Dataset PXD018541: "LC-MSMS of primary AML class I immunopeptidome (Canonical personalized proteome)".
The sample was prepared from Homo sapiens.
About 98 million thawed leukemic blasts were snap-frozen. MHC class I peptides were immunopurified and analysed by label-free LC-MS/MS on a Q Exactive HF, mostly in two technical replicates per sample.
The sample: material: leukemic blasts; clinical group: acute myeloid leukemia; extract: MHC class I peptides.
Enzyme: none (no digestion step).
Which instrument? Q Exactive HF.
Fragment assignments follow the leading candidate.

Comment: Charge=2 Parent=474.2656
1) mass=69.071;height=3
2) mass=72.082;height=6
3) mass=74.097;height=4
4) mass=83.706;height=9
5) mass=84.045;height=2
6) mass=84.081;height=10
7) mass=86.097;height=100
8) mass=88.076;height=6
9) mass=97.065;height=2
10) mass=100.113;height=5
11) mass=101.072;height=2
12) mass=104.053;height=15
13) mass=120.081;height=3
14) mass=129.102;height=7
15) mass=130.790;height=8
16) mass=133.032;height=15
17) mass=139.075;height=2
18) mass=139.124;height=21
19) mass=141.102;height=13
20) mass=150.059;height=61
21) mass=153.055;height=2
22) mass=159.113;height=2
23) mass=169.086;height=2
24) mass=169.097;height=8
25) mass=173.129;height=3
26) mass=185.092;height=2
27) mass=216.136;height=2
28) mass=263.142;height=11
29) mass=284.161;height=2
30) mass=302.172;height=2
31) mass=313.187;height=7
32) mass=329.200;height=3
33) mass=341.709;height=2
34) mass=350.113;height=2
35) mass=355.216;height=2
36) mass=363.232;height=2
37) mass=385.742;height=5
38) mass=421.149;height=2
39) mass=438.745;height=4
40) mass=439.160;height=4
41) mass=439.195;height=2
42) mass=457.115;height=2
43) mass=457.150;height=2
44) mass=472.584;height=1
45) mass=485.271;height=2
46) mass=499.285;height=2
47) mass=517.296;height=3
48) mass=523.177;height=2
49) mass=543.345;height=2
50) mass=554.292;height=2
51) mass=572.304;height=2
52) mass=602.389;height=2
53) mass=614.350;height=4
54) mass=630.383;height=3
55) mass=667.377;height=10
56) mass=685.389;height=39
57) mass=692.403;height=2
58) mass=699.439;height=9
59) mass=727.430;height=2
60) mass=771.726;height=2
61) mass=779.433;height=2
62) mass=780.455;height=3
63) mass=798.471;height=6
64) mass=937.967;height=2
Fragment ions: 150.06 -> y1+ +M, 263.14 -> y2+ +I, 692.40 -> y6+, 779.43 -> y7+ +S, 438.75 -> y8++ +P, 169.10 -> b2+ +AP, 485.27 -> b5+ +SKT, 572.30 -> b6+ +S, 685.39 -> b7+ +L, 798.47 -> b8+ +I, 554.29 -> b6-H2O+, 667.38 -> b7-H2O+, 780.46 -> b8-H2O+, 141.10 -> a2+, 185.09 -> int. PS, 216.14 -> int. SK, 284.16 -> int. TSL-H2O, 302.17 -> int. TSL, 313.19 -> int. PSK, 614.35 -> int. PSKTSL, 84.08 -> imm(K-NH3), 86.10 -> imm(L/I), 104.05 -> imm(M)
Peptide: APSKTSLIM
Probability correct: 0.99
Next best: none close
Mods: none
Molecular formula: C41H74N10O13S
Mass error: +0.9 ppm
Bond coverage: 7 of 8
Taxon: Homo sapiens